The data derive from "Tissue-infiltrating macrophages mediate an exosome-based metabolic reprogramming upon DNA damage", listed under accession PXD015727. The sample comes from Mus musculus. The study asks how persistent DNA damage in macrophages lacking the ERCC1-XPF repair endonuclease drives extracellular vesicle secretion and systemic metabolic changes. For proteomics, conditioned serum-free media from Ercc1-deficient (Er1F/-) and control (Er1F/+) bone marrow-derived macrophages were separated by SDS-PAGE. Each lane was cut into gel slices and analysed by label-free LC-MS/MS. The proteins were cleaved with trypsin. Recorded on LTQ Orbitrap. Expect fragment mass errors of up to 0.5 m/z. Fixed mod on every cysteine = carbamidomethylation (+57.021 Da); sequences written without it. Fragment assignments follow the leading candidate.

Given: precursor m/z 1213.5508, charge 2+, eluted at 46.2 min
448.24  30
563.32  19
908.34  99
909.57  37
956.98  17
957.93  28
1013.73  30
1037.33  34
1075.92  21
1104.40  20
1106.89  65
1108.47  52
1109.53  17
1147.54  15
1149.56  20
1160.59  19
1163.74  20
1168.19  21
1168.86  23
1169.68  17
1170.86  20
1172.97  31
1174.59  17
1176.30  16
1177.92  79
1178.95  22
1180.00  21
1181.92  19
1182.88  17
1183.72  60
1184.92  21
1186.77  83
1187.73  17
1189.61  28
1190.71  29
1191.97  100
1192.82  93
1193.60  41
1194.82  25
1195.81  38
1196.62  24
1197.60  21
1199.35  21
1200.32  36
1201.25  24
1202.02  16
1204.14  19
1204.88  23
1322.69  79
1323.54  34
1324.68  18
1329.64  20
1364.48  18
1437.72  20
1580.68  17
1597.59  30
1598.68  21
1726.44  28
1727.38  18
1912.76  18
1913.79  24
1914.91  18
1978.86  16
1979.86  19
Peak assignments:
y3: 448.24
y4: 563.32
y7: 908.34
y8: 1037.33
y9: 1108.47
y11: 1322.69
y12: 1437.72
y13: 1597.59
y14: 1726.44
y15: 1912.76
y15++: 956.98
y16++: 1013.73
y17++: 1106.89
b8: 1104.40
b16: 1978.86
y13-NH3: 1580.68
b9-H2O: 1199.35
y9 M+1: 1109.53
y11 M+1: 1323.54
y13 M+1: 1598.68
y14 M+1: 1727.38
y15 M+1: 1913.79
b16 M+1: 1979.86
Candidates, best first:
1. TLWLWECDITAEGCKDLCR, 99%
Modifications: only the fixed ones | Elemental formula: C104H160N28O33S3 | Mass error: +0.2 ppm | Matched intensity: 37% | Bonds covered: 12 of 18 | From protein: Ribonuclease inhibitor (Rnh1, Q91VI7) | Location: 255-273 | Observed mass: 2425.087 Da | Residues the ladder does not order: T1-L2, I9-T10, G13-K15, L17-R19